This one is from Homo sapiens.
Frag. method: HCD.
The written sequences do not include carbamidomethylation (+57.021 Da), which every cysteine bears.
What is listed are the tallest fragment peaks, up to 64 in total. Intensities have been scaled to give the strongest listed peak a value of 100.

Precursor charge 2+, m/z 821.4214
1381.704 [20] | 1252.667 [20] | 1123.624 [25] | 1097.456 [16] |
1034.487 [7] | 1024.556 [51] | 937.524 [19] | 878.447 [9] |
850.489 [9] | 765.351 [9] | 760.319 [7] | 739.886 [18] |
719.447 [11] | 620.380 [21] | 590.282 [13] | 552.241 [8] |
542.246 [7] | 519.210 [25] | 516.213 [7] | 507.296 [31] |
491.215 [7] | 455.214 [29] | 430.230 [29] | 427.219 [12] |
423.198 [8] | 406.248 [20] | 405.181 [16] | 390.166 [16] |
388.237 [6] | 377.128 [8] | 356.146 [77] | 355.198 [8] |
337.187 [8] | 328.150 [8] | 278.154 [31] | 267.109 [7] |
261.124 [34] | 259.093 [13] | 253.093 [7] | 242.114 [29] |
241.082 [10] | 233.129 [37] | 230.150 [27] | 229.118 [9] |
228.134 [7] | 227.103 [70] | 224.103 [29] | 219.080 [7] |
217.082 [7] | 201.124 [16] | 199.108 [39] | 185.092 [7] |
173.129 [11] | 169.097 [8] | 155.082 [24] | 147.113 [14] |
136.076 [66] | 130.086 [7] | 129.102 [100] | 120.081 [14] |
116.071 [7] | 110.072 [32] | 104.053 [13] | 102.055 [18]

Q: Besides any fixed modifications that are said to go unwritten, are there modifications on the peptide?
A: Nope.

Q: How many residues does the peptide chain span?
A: 14 residues long.

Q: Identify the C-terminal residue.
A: K, that is, lysine.

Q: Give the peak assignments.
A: 129.102 is y1-H2O; 356.146 is internal-PEE; 136.076 is imm Y; 1024.556 is y9; 233.129 is a2; 261.124 is b2; 507.296 is y4; 278.154 is y2; 455.214 is internal-PEEV; 1123.624 is y10; 519.210 is b4; 620.380 is y5; 1381.704 is y12; 406.248 is y3; 1252.667 is y11; 937.524 is y8; 102.055 is imm E; 739.886 is y13^2; 405.181 is internal-VSSM; 390.166 is b3; 147.113 is y1; 104.053 is imm M; 719.447 is y6; 850.489 is y7; 130.086 is y1-NH3; 542.246 is internal-PEEVS; 491.215 is a4; 388.237 is y3-H2O

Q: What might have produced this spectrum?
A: YPEEVSSMVLTKMK
Match confidence: 0.90

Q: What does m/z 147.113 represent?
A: What appears at m/z 147.113 is y1, namely the last residue (K), charge 1+.

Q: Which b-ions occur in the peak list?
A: b2, b3 and b4.

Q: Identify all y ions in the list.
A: y1, y2, y3, y4, y5, y6, y7, y8, y9, y10, y11, y12 and y13.